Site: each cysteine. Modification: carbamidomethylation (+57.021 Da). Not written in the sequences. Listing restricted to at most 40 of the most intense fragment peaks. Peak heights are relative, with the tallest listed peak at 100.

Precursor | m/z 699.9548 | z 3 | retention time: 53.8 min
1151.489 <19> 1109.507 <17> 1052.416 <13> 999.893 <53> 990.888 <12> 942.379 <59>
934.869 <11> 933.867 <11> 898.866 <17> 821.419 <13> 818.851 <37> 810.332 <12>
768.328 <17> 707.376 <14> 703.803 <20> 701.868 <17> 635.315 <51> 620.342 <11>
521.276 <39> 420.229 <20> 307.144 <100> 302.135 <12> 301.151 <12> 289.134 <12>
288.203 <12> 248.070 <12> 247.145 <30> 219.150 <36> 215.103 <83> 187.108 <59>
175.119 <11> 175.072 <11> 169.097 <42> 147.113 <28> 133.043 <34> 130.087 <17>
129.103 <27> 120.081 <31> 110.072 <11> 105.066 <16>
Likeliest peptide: VDSCTECHCQNSVTICK, confident, 99%
Monoisotopic mass: 2096.8384 Da
Explained intensity: 72%
Protein's organism: Homo sapiens
Neutral mass: 2096.843 Da
Matched peaks:
307.144 → y2
215.103 → b2
187.108 → a2
942.379 → y15^2
999.893 → y16^2
521.276 → y4
818.851 → y13^2
133.043 → C(cam) immonium
147.113 → y1
129.103 → y1-H2O
703.803 → y11^2
420.229 → y3
768.328 → y12^2
1109.507 → y9
130.087 → y1-NH3
898.866 → y14^2
707.376 → y6
821.419 → y7
289.134 → y2-H2O
810.332 → y13-NH3^2
301.151 → NSV internal
302.135 → b3
248.070 → SC internal
990.888 → y16-H2O^2
110.072 → H immonium
620.342 → y5
933.867 → y15-NH3^2

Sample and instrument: organism=Homo sapiens. The sample: material: cells; extract: HLA class I bound peptides (immunoprecipitation); fraction: SCX fraction 1. Ion dissociation was performed by HCD.